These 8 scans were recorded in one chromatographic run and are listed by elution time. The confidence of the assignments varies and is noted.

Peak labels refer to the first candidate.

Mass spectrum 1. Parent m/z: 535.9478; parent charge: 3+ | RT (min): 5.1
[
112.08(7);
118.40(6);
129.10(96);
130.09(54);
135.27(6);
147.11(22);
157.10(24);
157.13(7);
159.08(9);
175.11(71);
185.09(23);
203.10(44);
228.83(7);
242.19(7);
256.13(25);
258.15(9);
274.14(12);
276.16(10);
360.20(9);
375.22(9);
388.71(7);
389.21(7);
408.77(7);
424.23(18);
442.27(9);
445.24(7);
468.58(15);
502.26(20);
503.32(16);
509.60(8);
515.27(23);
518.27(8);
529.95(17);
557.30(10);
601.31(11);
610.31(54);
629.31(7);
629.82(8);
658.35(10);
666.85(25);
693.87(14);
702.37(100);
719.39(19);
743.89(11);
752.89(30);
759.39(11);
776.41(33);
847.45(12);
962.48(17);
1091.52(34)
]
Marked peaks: 702.37 (y13^2+) | 129.10 (y1-18) | 175.11 (a2) | 130.09 (y1-17) | 610.31 (y11^2+) | 203.10 (b2) | 1091.52 (y10) | 776.41 (y7) | 752.89 (y14^2+) | 666.85 (y12^2+) | 256.13 (b3-18) | 185.09 (b2-18) | 147.11 (y1) | 502.26 (y14^3+) | 719.39 (y6) | 424.23 (y8^2+) | 529.95 (precursor-18^3+) | 962.48 (y9) | 503.32 (y4) | 468.58 (y13^3+) | 693.87 (y13-17^2+) | 274.14 (b3) | 847.45 (y8) | 601.31 (y11-18^2+) | 759.39 (b7) | 743.89 (y14-18^2+) | 658.35 (y12-17^2+) | 276.16 (y2) | 375.22 (y3) | 442.27 (int. ALKE) | 258.15 (y2-18) | 360.20 (y6^2+) | 389.21 (y7^2+ isotope) | 388.71 (y7^2+) | 242.19 (int. LK)
Candidate peptides:
1) TTALKEDAGSEKVEK - 99%
Theoretical neutral mass: 1604.8257 Da
Cleavages seen: 13 of 14
Source protein: Ricin B lectin domain-containing protein (CPZ25_004595, A0A2A5TA90)
Observed mass: 1604.822 Da

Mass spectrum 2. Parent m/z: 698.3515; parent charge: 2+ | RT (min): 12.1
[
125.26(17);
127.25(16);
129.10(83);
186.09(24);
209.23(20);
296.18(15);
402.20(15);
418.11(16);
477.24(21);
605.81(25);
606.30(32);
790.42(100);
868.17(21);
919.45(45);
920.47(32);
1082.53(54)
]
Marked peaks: 790.42 (y7) | 1082.53 (y9) | 919.45 (y8) | 605.81 (y10^2+) | 186.09 (b2) | 477.24 (b4)
Candidate peptides:
1) GQKYEPSGFVQR - 90%
Theoretical neutral mass: 1394.6943 Da
Cleavages seen: 4 of 11
Source protein: Vitamin B12-dependent ribonucleotide reductase (CPZ25_002855, A0A4P9C4M6)
Observed mass: 1394.688 Da

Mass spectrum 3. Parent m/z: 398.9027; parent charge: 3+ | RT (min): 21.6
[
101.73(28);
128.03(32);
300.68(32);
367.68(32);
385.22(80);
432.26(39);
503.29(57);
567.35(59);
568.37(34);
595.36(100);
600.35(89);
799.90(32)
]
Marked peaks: 595.36 (b5) | 600.35 (y6) | 385.22 (b3) | 503.29 (y5) | 432.26 (y4) | 300.68 (y6^2+)
Candidate peptides:
1) DRLPLPASIGR - 90%
Theoretical neutral mass: 1193.6881 Da
Cleavages seen: 4 of 10
Source protein: 4Fe-4S dicluster domain-containing protein (CPZ25_006590, A0A4P9C6H4)
Observed mass: 1193.686 Da

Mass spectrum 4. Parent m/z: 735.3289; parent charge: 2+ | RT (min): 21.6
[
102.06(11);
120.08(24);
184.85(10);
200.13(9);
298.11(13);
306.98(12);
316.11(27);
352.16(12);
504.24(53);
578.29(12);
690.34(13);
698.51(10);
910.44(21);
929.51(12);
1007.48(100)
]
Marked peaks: 1007.48 (y9) | 504.24 (y9^2+) | 316.11 (b3) | 120.08 (imm F) | 690.34 (y6) | 298.11 (b3-18) | 102.06 (a1)
Candidate peptides:
1) EGEFPGYESGLER - 90%
Theoretical neutral mass: 1468.6470 Da
Cleavages seen: 3 of 12
Source protein: UDP-glucose 6-dehydrogenase (CPZ25_010915, A0A4V1GM26)
Observed mass: 1468.643 Da

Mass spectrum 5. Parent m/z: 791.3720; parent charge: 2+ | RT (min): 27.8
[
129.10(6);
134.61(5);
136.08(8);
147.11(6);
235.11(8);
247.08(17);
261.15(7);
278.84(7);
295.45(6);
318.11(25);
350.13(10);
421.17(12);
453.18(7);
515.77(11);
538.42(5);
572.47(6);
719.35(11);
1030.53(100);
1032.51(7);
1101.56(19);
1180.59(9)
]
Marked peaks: 1030.53 (y9) | 318.11 (b3) | 1101.56 (y10) | 247.08 (b2) | 421.17 (int. DAYA) | 515.77 (y9^2+) | 719.35 (y6) | 350.13 (int. DAY) | 235.11 (int. AY) | 136.08 (imm Y)
Candidate peptides:
1) MDAYAPTLMENGLR - 90%
Theoretical neutral mass: 1580.7327 Da
Cleavages seen: 5 of 13
Source protein: Fe-S-containing hydro-lyase (CPZ25_001695, A0A4P9C4B8)
Observed mass: 1580.729 Da

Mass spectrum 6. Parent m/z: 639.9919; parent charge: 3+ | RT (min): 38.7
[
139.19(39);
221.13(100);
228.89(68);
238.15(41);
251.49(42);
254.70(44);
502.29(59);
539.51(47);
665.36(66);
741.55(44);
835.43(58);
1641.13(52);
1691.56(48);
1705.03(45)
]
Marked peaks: 221.13 (a2) | 665.36 (y5) | 502.29 (y4) | 835.43 (y13^2+)
Candidate peptides:
1) TFDQYEKEIVYDVIR - 60%
2) something else - 40%
Observed mass: 1916.954 Da

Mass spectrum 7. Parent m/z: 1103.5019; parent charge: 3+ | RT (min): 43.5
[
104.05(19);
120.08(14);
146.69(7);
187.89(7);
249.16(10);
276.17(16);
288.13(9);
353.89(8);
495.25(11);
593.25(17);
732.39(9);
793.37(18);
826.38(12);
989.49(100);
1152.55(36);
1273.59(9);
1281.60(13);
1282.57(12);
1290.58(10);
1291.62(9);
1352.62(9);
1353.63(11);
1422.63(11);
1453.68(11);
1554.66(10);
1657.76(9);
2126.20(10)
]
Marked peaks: 989.49 (y9) | 1152.55 (y10) | 104.05 (imm M) | 793.37 (y7) | 593.25 (y5) | 276.17 (y2) | 120.08 (imm F) | 1281.60 (y11) | 495.25 (y9^2+) | 1353.63 (y12 isotope) | 1453.68 (y13) | 249.16 (a2) | 1290.58 (b12) | 1352.62 (y12) | 288.13 (int. MVG) | 1657.76 (y15)
Candidate peptides:
1) YIVENEGLDGEAMMVGFTAEYPVSLSDDTR - 90%
Theoretical neutral mass: 3307.4901 Da
Cleavages seen: 10 of 29
Source protein: Rubrerythrin family protein (CPZ25_011190, A0A4P9C8N2)
Observed mass: 3307.484 Da

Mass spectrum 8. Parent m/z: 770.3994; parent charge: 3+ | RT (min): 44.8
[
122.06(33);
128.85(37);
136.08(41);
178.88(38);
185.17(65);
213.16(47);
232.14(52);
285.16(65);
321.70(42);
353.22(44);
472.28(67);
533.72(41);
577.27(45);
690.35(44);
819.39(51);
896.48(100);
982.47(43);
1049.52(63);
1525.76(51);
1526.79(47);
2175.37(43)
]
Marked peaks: 185.17 (a2) | 232.14 (y2) | 819.39 (y7) | 1525.76 (y13) | 213.16 (b2) | 577.27 (y5) | 690.35 (y6) | 982.47 (y8) | 136.08 (imm Y)
Candidate peptides:
1) VIAQDEKPGLYLYELVMDGR - 90%
Theoretical neutral mass: 2308.1773 Da
Cleavages seen: 7 of 19
Source protein: DUF1015 domain-containing protein (CPZ25_016595, A0A4P9CDU8)
Observed mass: 2308.176 Da

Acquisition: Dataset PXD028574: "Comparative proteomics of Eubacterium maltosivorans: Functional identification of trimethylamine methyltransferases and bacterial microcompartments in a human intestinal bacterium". Taxonomy: Eubacterium maltosivorans. Sample conditions: material: cells; medium: basal medium with 2.5 g/L peptone and 2.5 g/L yeast extract; time: late exponential phase. The protease here was trypsin. For these measurements the instrument was Orbitrap Exploris 480 and fragmentation was done by HCD.